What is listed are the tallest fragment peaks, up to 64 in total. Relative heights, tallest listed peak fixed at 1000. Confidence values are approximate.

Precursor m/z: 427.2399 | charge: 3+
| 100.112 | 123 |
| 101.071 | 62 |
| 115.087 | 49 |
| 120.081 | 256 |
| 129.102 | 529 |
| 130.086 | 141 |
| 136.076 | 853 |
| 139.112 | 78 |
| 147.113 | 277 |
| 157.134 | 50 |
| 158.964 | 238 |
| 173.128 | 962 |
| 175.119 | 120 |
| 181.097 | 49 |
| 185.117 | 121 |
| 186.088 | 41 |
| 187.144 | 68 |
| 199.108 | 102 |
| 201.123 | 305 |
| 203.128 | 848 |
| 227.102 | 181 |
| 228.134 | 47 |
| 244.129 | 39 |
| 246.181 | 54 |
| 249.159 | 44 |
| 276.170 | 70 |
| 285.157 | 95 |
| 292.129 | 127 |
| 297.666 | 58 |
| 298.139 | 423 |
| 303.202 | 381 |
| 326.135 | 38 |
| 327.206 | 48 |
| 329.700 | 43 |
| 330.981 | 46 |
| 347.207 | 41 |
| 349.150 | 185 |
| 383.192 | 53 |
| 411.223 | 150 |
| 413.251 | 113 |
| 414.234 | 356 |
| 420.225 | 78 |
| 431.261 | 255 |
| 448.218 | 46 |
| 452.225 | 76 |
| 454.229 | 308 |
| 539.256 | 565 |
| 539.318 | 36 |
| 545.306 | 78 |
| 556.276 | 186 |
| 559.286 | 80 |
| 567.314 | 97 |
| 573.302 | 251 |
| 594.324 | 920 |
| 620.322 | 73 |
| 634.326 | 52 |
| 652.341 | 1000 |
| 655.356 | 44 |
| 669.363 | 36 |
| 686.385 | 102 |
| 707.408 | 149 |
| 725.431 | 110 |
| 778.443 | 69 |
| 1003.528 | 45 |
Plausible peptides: {"FKPEALYQGVK": "99%"}
PTMs: none
Elemental formula: C61H94N14O16
Cleavages seen: 8 of 10
Protein match: Putative electron-transfer flavoprotein /FAD-dependent / fixCX-like protein (fixC, A0A2K5AT32)
Position in protein: 189-199
Taxon: Candidatus Nitrosocaldus
Observed mass: 1278.698 Da
Stretches of unproven order: F1-K2, P3-E4
Ions assigned: 101.071 [immonium Q]; 120.081 [immonium F]; 129.102 [y1-18]; 130.086 [y1-17]; 136.076 [immonium Y]; 147.113 [y1]; 246.181 [y2]; 276.170 [b2]; 285.157 [internal QGV]; 297.666 [y5^2]; 298.139 [internal PEA]; 303.202 [y3]; 349.150 [internal YQG]; 411.223 [internal PEAL]; 413.251 [y4-18]; 414.234 [y4-17]; 431.261 [y4]; 448.218 [internal YQGV]; 545.306 [a5]; 556.276 [b5-17]; 573.302 [b5]; 594.324 [y5]; 669.363 [b6-17]; 686.385 [b6]; 707.408 [y6]; 778.443 [y7]

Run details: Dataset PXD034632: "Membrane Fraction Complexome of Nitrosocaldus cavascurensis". Organism: Candidatus Nitrosocaldus cavascurensis. Sample details: material: cell membrane fraction; medium: freshwater medium with 1 mM ammonium chloride and 1 mM pyruvate; setting: bioreactor batch culture at 68 °C, pH 7.0; extract: n-dodecyl-beta-D-maltoside solubilized membrane proteins, blue-native PAGE gel bands. Protein digestion was performed with trypsin. What were the spectra measured on? Q Exactive HF. Fragment m/z values are singly charged equivalents where a charge could be assigned, and as recorded otherwise.